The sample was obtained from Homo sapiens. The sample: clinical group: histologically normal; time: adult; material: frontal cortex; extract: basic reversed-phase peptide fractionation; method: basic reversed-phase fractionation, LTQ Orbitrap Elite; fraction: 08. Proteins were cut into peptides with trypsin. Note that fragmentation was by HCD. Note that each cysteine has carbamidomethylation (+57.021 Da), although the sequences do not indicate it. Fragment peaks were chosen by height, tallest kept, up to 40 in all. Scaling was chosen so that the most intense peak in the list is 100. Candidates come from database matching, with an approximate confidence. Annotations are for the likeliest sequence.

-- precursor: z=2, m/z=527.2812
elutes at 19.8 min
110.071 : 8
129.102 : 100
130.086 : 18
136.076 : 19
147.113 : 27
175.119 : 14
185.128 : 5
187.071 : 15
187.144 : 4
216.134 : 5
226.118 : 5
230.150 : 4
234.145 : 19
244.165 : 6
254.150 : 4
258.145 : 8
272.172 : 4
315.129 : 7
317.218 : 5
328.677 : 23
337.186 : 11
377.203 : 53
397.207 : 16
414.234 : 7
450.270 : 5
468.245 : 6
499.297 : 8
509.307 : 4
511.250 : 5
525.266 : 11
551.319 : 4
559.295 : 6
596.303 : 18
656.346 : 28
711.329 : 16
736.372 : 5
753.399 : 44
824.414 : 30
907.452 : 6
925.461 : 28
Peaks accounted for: 129.102 y(1)-H2O; 130.086 y(1)-NH3; 136.076 Imm-Y; 147.113 y(1); 216.134 y(2)-H2O; 230.150 b(2); 234.145 y(2); 315.129 internal N(deam)AGA; 397.207 y(3); 468.245 y(4); 525.266 y(5); 596.303 y(6); 711.329 y(7); 824.414 y(8); 907.452 b(9); 925.461 y(9)
Ranked matches:
1) KTLN(deam)AGAYSK, probability 99%
Elemental formula: C46H76N12O16
Calculated monoisotopic mass: 1052.5502 Da
Intensity explained: 54%
Source protein: Palmitoyl-protein thioesterase 1 (PPT1, P50897)
Protein positions: 165-174
Taxon: Homo sapiens